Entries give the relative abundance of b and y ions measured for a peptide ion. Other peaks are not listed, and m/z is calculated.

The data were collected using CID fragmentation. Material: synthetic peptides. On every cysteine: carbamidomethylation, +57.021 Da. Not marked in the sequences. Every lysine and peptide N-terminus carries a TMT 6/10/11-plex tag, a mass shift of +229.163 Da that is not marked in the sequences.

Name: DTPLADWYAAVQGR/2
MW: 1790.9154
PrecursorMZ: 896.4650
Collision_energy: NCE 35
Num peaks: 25
345.197 28 b1+
360.199 3 y3+
446.245 23 b2+
459.267 4 y4+
530.305 6 y5+
543.298 1 b3+
601.342 8 y6+
656.382 13 b4+
673.846 1 y12++
727.419 12 b5+
764.405 10 y7+
842.446 95 b6+
950.484 100 y8+
1028.525 11 b7+
1065.511 14 y9+
1136.548 12 y10+
1191.588 9 b8+
1249.632 3 y11+
1262.625 8 b9+
1333.663 8 b10+
1346.685 44 y12+
1432.731 7 b11+
1447.733 19 y13+
1560.790 2 b12+
1617.811 3 b13+

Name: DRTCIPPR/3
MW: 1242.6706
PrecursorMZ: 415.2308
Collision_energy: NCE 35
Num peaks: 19
175.119 40 y1+
185.116 8 y3++
251.153 28 b2++
272.172 14 y2+
301.677 11 b3++
345.197 22 b1+
369.224 100 y3+
372.197 15 y6++
381.692 23 b4++
438.234 62 b5++
450.248 38 y7++
482.309 19 y4+
486.760 37 b6++
501.298 7 b2+
535.287 23 b7++
602.346 5 b3+
642.339 6 y5+
743.387 7 y6+
875.461 2 b5+

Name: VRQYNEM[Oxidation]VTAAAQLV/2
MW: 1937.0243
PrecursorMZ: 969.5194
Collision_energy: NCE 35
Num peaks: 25
329.239 1 b1+
485.340 3 b2+
583.795 2 b7++
613.398 6 b3+
633.329 2 b8++
673.388 2 y7+
683.853 9 b9++
719.372 17 b10++
754.890 21 b11++
776.462 5 b4+
790.409 30 b12++
805.404 1 y14++
854.438 100 b13++
890.505 14 b5+
910.980 99 b14++
919.492 30 y9+
1019.547 4 b6+
1166.583 2 b7+
1265.651 6 b8+
1366.699 4 b9+
1437.736 6 b10+
1508.773 5 b11+
1579.810 7 b12+
1609.800 1 y14+
1707.869 2 b13+

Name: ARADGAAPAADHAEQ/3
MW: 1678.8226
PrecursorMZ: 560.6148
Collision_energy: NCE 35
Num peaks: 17
229.158 2 b2++
322.190 57 b4++
347.156 2 y3+
386.219 3 b6++
419.688 2 y8++
421.738 10 b7++
484.215 3 y4+
505.783 23 b9++
541.301 7 b10++
599.242 100 y5+
643.372 2 b4+
667.344 31 b12++
702.863 30 b13++
767.384 15 b14++
838.369 5 y8+
842.468 3 b7+
1037.465 10 y11+

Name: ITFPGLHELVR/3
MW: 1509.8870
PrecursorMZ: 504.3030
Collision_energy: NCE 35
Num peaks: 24
175.119 18 y1+
258.661 2 y4++
274.187 5 y2+
327.190 76 y5++
343.254 8 b1+
383.732 18 y6++
387.271 32 y3+
412.243 2 y7++
444.302 24 b2+
460.769 80 y8++
498.297 100 b7++
516.314 73 y4+
534.303 6 y9++
562.819 27 b8++
584.827 8 y10++
591.370 52 b3+
619.361 22 b9++
653.373 70 y5+
668.895 17 b10++
745.445 54 b5+
766.457 4 y6+
823.478 12 y7+
858.529 58 b6+
920.531 9 y8+

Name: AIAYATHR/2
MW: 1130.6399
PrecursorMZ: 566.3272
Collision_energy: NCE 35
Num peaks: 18
175.119 55 y1+
301.207 66 b1+
312.178 7 y2+
324.167 1 y5++
359.685 2 y6++
413.226 8 y3+
414.291 35 b2+
416.227 7 y7++
479.271 13 b7++
484.263 20 y4+
485.328 30 b3+
647.326 23 y5+
648.392 33 b4+
718.363 53 y6+
719.429 54 b5+
820.477 60 b6+
831.447 48 y7+
957.536 100 b7+

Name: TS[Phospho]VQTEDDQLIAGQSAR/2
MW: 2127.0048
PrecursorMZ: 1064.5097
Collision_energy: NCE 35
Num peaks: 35
331.218 8 b1+
333.188 1 y3+
461.247 4 y4+
472.270 6 y9++
498.216 6 b2+
518.268 16 y5+
529.783 3 y10++
587.297 7 y11++
589.305 29 y6+
597.285 3 b3+
702.389 16 y7+
725.343 11 b4+
766.371 1 y14++
815.473 17 y8+
815.905 11 y15++
826.391 3 b5+
899.404 5 y16++
943.532 100 y9+
955.434 18 b6+
1058.559 1 y10+
1070.460 5 b7+
1173.586 21 y11+
1185.487 35 b8+
1302.628 15 y12+
1313.546 17 b9+
1403.676 27 y13+
1426.630 7 b10+
1531.735 18 y14+
1539.714 10 b11+
1610.751 4 b12+
1630.803 14 y15+
1795.831 1 b14+
1797.802 3 y16+
1882.863 2 b15+
1953.900 12 b16+